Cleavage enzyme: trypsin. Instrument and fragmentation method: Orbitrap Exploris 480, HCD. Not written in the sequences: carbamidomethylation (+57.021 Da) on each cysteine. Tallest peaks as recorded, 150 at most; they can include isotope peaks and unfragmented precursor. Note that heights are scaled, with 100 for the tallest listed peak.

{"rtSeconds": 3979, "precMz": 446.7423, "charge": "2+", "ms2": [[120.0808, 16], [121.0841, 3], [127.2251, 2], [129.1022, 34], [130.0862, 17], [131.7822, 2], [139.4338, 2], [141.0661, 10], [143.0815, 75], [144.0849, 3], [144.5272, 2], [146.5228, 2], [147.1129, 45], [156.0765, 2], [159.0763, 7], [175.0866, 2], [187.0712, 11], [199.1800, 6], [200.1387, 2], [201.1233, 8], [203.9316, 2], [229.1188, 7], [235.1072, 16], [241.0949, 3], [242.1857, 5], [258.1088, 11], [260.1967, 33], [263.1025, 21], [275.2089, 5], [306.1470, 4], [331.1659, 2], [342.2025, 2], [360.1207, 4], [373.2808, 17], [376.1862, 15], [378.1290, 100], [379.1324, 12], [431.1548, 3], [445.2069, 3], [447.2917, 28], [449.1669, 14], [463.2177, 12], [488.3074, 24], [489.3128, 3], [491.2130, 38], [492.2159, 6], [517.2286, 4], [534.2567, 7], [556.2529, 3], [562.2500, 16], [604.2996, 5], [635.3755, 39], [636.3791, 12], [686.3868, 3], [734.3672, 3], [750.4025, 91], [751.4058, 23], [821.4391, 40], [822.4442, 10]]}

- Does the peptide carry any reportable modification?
  None.

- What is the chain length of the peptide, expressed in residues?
  Peptide length = 8 residues.

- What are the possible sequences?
  AADFDLIK [0.99]

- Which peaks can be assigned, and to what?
  378.1290 is internal DFD; 750.4025 is y6+; 143.0815 is b2+; 147.1129 is y1+; 821.4391 is y7+; 635.3755 is y5+; 491.2130 is internal DFDL; 129.1022 is y1-H2O+; 260.1967 is y2+; 488.3074 is y4+; 751.4058 is y6+ M+1; 263.1025 is internal DF; 373.2808 is y3+; 130.0862 is y1-NH3+; 120.0808 is immonium F; 235.1072 is internal DF-CO; 376.1862 is internal FDL; 449.1669 is internal ADFD; 379.1324 is internal DFD M+1; 636.3791 is y5+ M+1; 258.1088 is b3+; 187.0712 is internal AD; 822.4442 is y7+ M+1; 201.1233 is internal DL-CO; 229.1188 is internal DL; 159.0763 is internal AD-CO; 492.2159 is internal DFDL M+1; 242.1857 is y2-H2O+; 489.3128 is y4+ M+1; 121.0841 is immonium F M+1; 144.0849 is b2+ M+1; 342.2025 is internal DLI

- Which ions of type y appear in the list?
  y1, y2, y3, y4, y5, y6 and y7.

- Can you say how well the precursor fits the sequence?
  Using the theoretical m/z of 446.7424, one obtains an error of -0.2 ppm.